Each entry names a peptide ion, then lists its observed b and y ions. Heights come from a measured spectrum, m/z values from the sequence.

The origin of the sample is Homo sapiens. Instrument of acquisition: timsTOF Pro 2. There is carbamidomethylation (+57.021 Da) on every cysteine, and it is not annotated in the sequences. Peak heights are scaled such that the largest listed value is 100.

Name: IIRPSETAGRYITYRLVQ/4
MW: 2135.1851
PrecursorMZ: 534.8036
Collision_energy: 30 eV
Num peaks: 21
348.706 82 b6(2+)
383.277 55 b3
446.766 94 y7(2+)
480.329 71 b4
515.330 58 y4
528.298 52 y8(2+)
622.841 94 b11(2+)
634.859 82 y10(2+)
670.378 44 y11(2+)
678.393 25 y5
679.383 30 b12(2+)
696.404 65 b6
720.902 53 y12(2+)
779.441 36 y6
785.423 53 y13(2+)
797.452 24 b7
811.438 100 b14(2+)
868.489 54 b8
877.465 70 y15(2+)
892.525 60 y7
1055.588 57 y8

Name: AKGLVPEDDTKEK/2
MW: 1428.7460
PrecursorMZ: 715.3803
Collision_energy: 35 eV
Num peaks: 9
370.245 59 b4
469.313 100 b5
505.298 31 y4
620.325 78 y5
864.395 62 y7
961.447 98 y8
1060.516 80 y9
1154.605 85 b11
1230.621 50 y11

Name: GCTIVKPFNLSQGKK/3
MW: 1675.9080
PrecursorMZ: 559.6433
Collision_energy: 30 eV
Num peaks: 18
218.059 19 b2
330.706 4 y6(2+)
332.229 27 y3
509.788 89 y9(2+)
531.260 29 b5
547.320 38 y5
573.835 42 y10(2+)
623.369 51 y11(2+)
660.404 42 y6
673.350 29 b12(2+)
679.911 46 y12(2+)
730.435 100 y13(2+)
774.447 35 y7
921.515 23 y8
1017.519 27 b9
1018.568 65 y9
1146.663 39 y10
1245.731 50 y11

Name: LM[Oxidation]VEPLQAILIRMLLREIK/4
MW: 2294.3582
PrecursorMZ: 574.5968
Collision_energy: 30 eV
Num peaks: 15
360.195 68 b3
389.239 9 y3
489.238 51 b4
586.291 35 b5
586.371 34 y9(2+)
642.913 40 y10(2+)
699.375 38 b6
699.455 100 y11(2+)
734.973 60 y12(2+)
771.509 37 y6
799.003 24 y13(2+)
855.545 34 y14(2+)
898.470 26 b8
904.071 27 y15(2+)
968.592 37 y16(2+)

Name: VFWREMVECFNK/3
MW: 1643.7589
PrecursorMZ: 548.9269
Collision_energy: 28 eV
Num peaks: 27
247.144 7 b2
261.156 3 y2
284.631 7 y4(2+)
295.166 7 b4(2+)
349.152 5 y5(2+)
359.687 7 b5(2+)
398.687 7 y6(2+)
408.224 10 y3
425.207 5 b6(2+)
433.223 3 b3
464.207 7 y7(2+)
474.742 9 b7(2+)
568.255 20 y4
589.325 8 b4
606.779 17 y9(2+)
692.812 6 b10(2+)
697.297 24 y5
699.818 100 y10(2+)
718.367 4 b5
773.352 71 y11(2+)
796.366 12 y6
849.408 17 b6
927.406 6 y7
948.476 4 b7
1056.449 3 y8
1077.519 3 b8
1237.549 6 b9

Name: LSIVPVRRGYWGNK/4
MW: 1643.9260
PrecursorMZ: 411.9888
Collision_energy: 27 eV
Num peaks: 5
616.836 96 y10(2+)
666.370 66 y11(2+)
722.912 100 y12(2+)
724.341 57 y6
880.442 93 y7

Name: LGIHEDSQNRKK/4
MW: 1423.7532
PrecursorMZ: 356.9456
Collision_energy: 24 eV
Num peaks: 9
380.725 65 y6(2+)
438.238 73 y7(2+)
502.760 100 y8(2+)
545.352 41 y4
571.289 62 y9(2+)
673.410 54 y5
760.442 25 y6
875.469 28 y7
1004.512 47 y8

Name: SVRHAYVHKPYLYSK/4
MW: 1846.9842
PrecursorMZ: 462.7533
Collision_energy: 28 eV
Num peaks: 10
343.209 44 b3
397.208 37 y3
480.268 51 b4
539.799 95 b9(2+)
551.305 34 b5
669.857 12 b11(2+)
714.368 100 b6
770.408 86 y6
813.437 50 b7
950.495 65 b8

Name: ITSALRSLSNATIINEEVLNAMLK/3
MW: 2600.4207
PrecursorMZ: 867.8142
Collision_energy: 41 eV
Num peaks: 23
462.274 42 y4
465.274 50 b9(2+)
522.296 75 b10(2+)
557.814 64 b11(2+)
580.803 85 y10(2+)
608.338 100 b12(2+)
637.345 66 y11(2+)
689.401 76 y6
788.470 81 y7
842.965 68 b16(2+)
917.512 23 y8
929.541 62 b9
1043.584 50 b10
1046.555 38 y9
1058.575 11 y19(2+)
1114.621 26 b11
1150.636 57 y21(2+)
1160.598 98 y10
1215.669 78 b12
1228.165 52 b23(2+)
1273.682 41 y11
1328.753 42 b13
1441.837 28 b14

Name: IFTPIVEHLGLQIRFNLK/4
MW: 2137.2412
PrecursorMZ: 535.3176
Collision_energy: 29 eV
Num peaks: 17
261.158 70 y4(2+)
261.160 79 b2
469.261 45 b8(2+)
525.803 100 b9(2+)
554.313 63 b10(2+)
601.374 60 y10(2+)
669.904 47 y11(2+)
674.885 60 b12(2+)
677.409 59 y5
734.425 62 y12(2+)
783.959 47 y13(2+)
790.493 45 y6
800.455 43 b7
840.501 58 y14(2+)
889.028 31 y15(2+)
1088.657 47 y9
1201.742 38 y10

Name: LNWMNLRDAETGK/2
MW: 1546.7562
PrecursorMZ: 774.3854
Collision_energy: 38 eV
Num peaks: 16
228.134 72 b2
305.182 49 y3
414.214 59 b3
434.225 64 y4
505.262 30 y5
545.254 37 b4
620.289 100 y6
776.390 51 y7
889.474 62 y8
1003.517 38 y9
1114.546 28 b9
1134.557 20 y10
1243.589 6 b10
1320.636 32 y11
1344.636 6 b11
1401.658 30 b12